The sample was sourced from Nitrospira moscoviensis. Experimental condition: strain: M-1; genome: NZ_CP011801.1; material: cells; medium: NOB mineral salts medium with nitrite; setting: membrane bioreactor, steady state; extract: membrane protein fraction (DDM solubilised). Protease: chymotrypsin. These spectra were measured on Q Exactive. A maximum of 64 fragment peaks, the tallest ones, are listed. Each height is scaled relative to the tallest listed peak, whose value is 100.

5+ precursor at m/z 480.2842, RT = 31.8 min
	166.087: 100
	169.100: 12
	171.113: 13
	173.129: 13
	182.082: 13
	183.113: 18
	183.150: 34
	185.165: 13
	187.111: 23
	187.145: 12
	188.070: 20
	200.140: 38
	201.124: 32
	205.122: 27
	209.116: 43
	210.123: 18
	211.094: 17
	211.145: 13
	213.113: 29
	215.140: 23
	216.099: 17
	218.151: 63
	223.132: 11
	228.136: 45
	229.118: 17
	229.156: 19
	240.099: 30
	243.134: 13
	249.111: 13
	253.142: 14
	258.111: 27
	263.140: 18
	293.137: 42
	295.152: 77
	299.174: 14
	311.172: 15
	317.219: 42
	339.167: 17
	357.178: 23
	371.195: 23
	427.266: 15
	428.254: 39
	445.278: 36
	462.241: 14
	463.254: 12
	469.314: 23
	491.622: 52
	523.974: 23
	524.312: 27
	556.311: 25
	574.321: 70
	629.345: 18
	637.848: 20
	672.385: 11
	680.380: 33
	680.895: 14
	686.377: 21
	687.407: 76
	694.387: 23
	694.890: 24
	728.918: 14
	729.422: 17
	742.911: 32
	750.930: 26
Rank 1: INEKKISSMKDLLPILEQVAK (near certain)
Mods: none; Chemical formula: C107H189N27O32S; Monoisotopic mass: 2396.3713 Da; Precursor mass error: +5.6 ppm; Explained intensity: 39%; Backbone bonds with an ion: 10 of 20; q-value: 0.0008; Protein match: Chaperonin GroEL (groEL, A0A0K2G9S5); Residues: 221-241; Taxon: Nitrospira moscoviensis; Observed mass: 2396.385 Da; Termini: one end was not made by the enzyme; Order not fixed by the main ion series: I1-N2, K4-D11, P14-I15, A20-K21
Fragment annotation:
m/z 687.407: y6
m/z 574.321: y5
m/z 218.151: y2
m/z 228.136: b2
m/z 317.219: y3
m/z 428.254: y4-NH3
m/z 200.140: a2
m/z 445.278: y4
m/z 201.124: y2-NH3
m/z 750.930: b13(2+)
m/z 556.311: y5-H2O
m/z 694.890: b12(2+) M+1
m/z 371.195: int LEQ
m/z 694.387: b12(2+)
m/z 357.178: b3
m/z 637.848: b11(2+)
m/z 210.123: b2-H2O
m/z 339.167: b3-H2O
m/z 427.266: y4-H2O
m/z 299.174: int QVA